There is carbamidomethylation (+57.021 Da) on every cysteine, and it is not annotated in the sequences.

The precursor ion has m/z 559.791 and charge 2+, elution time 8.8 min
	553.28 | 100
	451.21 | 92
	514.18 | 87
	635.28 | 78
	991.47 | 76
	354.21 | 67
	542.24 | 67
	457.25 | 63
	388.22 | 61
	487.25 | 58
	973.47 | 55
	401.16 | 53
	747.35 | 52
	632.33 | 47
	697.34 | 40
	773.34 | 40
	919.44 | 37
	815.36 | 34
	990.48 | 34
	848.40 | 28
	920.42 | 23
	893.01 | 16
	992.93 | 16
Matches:
1) KAATDVEN(deam)AAK | leaning
Measured neutral mass: 1117.567 Da
Explained peaks: 354.21 = b4-H2O, 451.21 = b9^2, 487.25 = b5, 632.33 = y6, 747.35 = y7, 848.40 = y8, 919.44 = y9, 990.48 = y10

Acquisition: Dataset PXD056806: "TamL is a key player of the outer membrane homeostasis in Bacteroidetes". The sample analysed here came from Flavobacterium johnsoniae. Recorded for this sample: medium: CYE medium. The digest was prepared with trypsin. Mass spectrometer: timsTOF Pro.